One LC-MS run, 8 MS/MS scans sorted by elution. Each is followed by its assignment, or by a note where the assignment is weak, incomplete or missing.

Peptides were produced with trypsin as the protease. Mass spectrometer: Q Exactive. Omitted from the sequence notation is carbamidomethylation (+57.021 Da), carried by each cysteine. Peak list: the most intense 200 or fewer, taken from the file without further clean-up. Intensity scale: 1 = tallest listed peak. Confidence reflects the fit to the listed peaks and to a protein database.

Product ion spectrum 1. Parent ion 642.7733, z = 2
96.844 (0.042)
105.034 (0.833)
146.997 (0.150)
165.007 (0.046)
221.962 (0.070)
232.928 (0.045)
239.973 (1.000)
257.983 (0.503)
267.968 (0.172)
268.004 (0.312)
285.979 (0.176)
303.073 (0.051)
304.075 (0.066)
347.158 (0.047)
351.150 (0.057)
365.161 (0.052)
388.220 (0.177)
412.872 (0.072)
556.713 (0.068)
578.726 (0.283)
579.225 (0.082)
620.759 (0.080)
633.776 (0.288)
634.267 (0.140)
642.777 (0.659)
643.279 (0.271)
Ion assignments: no ion series assigned
Proposed sequence: unidentified
Observed mass: 1283.532 Da

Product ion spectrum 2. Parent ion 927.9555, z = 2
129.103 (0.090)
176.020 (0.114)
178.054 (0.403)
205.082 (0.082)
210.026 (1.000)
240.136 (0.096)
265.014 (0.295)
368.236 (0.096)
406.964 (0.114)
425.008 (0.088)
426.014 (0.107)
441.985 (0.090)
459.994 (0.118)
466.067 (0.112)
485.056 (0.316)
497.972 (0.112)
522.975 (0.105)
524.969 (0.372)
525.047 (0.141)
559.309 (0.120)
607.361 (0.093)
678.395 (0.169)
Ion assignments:
* 205.082 = y2 +DA
* 240.136 = b3 +APA
* 368.236 = b4 +K
* 607.361 = b7 +PAA
* 678.395 = b8 +A
* 559.309 = b13-H2O^2
Proposed sequence: APAKPAAAPATTSEGLSEDA
P(correct): 90%
Alternatives: n/a
Formula: C78H127N21O31
Backbone bonds with an ion: 5 of 19
Observed mass: 1853.896 Da

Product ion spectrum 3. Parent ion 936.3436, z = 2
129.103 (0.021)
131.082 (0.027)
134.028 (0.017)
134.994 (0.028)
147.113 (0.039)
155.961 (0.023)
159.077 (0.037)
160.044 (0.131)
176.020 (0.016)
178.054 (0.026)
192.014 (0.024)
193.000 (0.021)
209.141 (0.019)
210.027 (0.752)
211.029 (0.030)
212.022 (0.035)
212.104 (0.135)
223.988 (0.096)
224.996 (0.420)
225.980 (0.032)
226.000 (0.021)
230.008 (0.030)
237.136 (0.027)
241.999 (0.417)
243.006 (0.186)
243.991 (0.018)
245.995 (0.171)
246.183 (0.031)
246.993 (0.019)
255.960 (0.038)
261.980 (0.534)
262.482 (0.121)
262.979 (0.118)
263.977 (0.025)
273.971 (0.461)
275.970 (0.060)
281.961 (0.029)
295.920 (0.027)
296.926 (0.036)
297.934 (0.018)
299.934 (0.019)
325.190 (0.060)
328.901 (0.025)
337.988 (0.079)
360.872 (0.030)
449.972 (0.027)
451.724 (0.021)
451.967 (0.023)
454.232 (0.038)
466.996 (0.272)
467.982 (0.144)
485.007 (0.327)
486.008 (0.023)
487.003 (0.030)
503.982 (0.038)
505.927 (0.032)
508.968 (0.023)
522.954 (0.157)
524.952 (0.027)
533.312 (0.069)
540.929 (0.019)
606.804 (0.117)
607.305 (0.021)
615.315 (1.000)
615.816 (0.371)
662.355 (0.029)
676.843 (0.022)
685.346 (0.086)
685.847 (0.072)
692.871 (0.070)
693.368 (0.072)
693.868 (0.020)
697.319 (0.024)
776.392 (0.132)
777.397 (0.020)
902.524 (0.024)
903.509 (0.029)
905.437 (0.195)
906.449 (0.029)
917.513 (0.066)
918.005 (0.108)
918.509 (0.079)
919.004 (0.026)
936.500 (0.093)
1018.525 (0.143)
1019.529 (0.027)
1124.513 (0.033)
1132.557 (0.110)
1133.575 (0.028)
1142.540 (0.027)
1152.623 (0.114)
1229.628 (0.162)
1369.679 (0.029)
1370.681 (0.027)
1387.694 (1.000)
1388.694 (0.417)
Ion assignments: no ion series assigned
Proposed sequence: unknown
Observed mass: 1870.673 Da

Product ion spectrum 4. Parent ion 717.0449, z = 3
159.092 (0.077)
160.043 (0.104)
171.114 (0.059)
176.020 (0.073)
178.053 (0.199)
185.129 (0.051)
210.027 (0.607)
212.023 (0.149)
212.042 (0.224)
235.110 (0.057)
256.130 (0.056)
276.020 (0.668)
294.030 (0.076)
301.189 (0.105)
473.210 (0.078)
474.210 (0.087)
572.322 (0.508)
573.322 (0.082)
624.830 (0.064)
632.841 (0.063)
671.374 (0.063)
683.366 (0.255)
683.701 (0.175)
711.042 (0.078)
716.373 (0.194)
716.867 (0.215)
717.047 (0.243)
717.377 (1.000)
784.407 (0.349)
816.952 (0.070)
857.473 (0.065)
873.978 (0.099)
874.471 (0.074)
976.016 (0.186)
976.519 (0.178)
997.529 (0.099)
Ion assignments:
* 572.322 = y6
* 784.407 = y8 +PD
* 624.830 = y13^2
* 816.952 = y17^2
* 873.978 = y18^2 +N
* 976.016 = y20^2 +GF
* 256.130 = b3 +TPG
* 683.366 = b14^2
* 171.114 = a2
* 711.042 = parent-H2O^3
* 717.047 = parent^3
* 573.322 = y6 M+1
* 976.519 = y20^2 M+1
Proposed sequence: TPGFNTLAVHAGAKPDPATGAR
P(correct): 90%
Alternatives: n/a
Formula: C94H149N29O29
Backbone bonds with an ion: 7 of 21
Observed mass: 2148.113 Da

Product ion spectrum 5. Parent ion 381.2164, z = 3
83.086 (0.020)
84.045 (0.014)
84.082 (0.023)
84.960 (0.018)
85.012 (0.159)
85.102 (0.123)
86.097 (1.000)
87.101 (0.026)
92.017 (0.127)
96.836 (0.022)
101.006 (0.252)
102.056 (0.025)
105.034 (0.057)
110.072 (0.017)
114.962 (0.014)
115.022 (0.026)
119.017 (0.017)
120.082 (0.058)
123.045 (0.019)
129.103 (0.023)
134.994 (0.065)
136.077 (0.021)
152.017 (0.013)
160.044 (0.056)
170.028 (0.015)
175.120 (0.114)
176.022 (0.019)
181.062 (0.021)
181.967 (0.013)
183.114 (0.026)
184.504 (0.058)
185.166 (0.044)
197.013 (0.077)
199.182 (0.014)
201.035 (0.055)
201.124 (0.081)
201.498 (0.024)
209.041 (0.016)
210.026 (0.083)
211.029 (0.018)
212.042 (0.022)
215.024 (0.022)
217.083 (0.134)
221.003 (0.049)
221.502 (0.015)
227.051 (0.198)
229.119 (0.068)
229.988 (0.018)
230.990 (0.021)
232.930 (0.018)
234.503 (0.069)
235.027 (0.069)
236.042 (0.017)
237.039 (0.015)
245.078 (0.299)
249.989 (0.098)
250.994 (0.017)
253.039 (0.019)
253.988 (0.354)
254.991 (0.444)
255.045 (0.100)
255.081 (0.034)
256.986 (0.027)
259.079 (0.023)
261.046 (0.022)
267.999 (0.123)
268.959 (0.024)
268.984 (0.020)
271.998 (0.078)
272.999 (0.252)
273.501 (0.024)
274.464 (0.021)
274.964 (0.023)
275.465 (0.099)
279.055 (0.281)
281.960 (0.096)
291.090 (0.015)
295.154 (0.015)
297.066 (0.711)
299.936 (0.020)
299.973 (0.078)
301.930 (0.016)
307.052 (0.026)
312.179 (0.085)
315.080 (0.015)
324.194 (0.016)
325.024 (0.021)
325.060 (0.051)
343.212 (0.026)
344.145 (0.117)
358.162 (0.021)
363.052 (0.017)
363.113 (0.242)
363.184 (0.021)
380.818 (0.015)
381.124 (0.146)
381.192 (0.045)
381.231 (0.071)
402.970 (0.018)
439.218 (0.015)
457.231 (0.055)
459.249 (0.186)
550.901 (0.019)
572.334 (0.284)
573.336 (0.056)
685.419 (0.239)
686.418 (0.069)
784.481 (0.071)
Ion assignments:
* 175.120 = y1 +R
* 312.179 = y2 +H
* 459.249 = y3 +F
* 572.334 = y4 +L
* 685.419 = y5 +I
* 343.212 = y5^2
* 784.481 = y6 +V
* 229.119 = b2 +ID
* 358.162 = b3 +E
* 457.231 = b4 +V
* 295.154 = y2-NH3
* 439.218 = b4-H2O
* 201.124 = a2
* 344.145 = internal DEV
* 84.045 = imm(E-H2O)
* 86.097 = imm(L/I)
* 102.056 = imm(E)
* 110.072 = imm(H)
* 120.082 = imm(F)
* 87.101 = imm(L/I) M+1
* 573.336 = y4 M+1
* 686.418 = y5 M+1
Proposed sequence: IDEVILFHR
P(correct): 90%
Alternatives: n/a
Formula: C53H84N14O14
Backbone bonds with an ion: 7 of 8
Observed mass: 1140.627 Da

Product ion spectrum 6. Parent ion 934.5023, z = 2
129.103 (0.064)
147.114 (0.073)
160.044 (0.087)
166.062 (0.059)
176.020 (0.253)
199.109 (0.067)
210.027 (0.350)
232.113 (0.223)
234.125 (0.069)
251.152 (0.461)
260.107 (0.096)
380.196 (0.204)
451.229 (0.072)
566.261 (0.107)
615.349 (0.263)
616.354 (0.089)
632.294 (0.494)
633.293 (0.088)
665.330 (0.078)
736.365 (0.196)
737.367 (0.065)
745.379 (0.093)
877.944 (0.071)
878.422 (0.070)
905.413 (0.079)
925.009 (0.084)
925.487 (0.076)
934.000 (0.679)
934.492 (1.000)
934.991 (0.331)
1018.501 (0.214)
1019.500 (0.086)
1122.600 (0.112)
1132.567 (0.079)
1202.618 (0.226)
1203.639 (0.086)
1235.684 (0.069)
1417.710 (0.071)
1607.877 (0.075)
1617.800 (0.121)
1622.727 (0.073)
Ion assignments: no ion series assigned
Proposed sequence: no reliable match
Observed mass: 1866.990 Da

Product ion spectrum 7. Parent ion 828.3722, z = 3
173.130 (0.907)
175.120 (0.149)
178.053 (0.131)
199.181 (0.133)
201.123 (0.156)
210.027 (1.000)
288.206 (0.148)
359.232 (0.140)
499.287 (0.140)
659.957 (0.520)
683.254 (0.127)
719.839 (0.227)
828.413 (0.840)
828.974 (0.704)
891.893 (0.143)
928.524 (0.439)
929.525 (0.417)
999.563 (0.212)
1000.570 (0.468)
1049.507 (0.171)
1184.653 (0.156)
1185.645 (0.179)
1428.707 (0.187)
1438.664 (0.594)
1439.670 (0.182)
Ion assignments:
* 1049.507 = y8
* 1438.664 = y11 +PYE
* 719.839 = y11^2
* 891.893 = y14^2 +ETN
* 201.123 = b2 +SI
* 173.130 = a2
* 1439.670 = y11 M+1
Proposed sequence: SIAGENEETNPYEFQDHLFDK
P(correct): 60%
Alternatives: n/a
Observed mass: 2482.095 Da

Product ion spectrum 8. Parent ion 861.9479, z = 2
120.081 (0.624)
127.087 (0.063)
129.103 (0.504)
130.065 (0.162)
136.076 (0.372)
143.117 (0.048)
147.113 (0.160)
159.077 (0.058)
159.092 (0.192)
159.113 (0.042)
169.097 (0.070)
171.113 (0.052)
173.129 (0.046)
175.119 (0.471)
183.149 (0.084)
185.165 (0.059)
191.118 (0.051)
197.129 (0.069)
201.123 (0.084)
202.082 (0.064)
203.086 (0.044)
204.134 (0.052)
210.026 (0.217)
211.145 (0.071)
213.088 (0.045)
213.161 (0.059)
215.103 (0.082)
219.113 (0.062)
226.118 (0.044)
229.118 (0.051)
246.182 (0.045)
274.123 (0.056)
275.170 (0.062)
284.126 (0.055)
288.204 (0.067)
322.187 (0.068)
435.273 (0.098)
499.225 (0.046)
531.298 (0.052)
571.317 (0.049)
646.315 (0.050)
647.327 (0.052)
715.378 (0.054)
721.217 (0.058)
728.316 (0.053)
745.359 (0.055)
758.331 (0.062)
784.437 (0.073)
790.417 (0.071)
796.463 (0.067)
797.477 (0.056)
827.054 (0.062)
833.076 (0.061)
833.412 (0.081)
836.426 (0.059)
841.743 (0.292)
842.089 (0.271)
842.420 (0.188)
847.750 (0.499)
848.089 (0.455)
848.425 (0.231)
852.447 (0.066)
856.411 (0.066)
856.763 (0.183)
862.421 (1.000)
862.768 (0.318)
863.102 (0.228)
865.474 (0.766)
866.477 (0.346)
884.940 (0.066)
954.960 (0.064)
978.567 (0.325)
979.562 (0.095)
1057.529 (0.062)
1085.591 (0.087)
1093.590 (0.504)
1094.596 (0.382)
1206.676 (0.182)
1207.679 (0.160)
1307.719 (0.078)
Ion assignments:
* 175.119 = y1 +R
* 322.187 = y2 +F
* 435.273 = y3 +L
* 865.474 = y6 +PFW
* 978.567 = y7 +L
* 1093.590 = y8 +D
* 1206.676 = y9 +L
* 1307.719 = y10 +T
* 215.103 = b2 +VD
* 284.126 = b3-H2O
* 728.316 = b7-NH3
* 120.081 = imm(F)
* 159.092 = imm(W)
* 866.477 = y6 M+1
* 979.562 = y7 M+1
* 1094.596 = y8 M+1
* 1207.679 = y9 M+1
Proposed sequence: VDSNTLDLPFWLFR
P(correct): 98%
Alternatives: n/a
Formula: C82H119N19O22
Backbone bonds with an ion: 9 of 13
Observed mass: 1721.881 Da